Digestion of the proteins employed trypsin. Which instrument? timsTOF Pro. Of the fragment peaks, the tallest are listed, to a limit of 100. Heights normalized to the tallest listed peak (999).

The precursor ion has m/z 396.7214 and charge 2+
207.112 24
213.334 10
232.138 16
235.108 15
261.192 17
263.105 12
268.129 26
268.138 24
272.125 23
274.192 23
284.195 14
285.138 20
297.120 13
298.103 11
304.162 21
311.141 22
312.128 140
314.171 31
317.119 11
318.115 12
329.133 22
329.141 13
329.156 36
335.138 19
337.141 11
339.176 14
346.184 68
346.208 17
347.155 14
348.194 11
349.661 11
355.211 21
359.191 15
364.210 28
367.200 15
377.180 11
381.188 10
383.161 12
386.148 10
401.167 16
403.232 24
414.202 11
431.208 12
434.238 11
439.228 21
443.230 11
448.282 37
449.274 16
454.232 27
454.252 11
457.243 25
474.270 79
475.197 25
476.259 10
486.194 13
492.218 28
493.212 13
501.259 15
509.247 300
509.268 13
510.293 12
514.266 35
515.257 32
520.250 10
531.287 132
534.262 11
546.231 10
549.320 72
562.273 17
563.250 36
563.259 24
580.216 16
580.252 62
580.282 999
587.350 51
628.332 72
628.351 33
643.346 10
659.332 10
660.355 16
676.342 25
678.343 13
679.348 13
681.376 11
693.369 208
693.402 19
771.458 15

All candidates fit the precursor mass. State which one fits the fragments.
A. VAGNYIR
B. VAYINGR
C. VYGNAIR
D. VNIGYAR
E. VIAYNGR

VIAYNGR, choice E. Per candidate, the matched b and y ions number 1 for A, 3 for B, 1 for C, 1 for D and 6 for E.

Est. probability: 0.99
What each peak is:
ion	m/z
internal-AY-CO	207.112
y2	232.138
internal-AY	235.108
b3	284.195
y3-NH3	329.156
y3	346.184
internal-IAY	348.194
y4-NH3	492.218
y4	509.247
y5-NH3	563.259
y5	580.282
y6-NH3	676.342
y6	693.369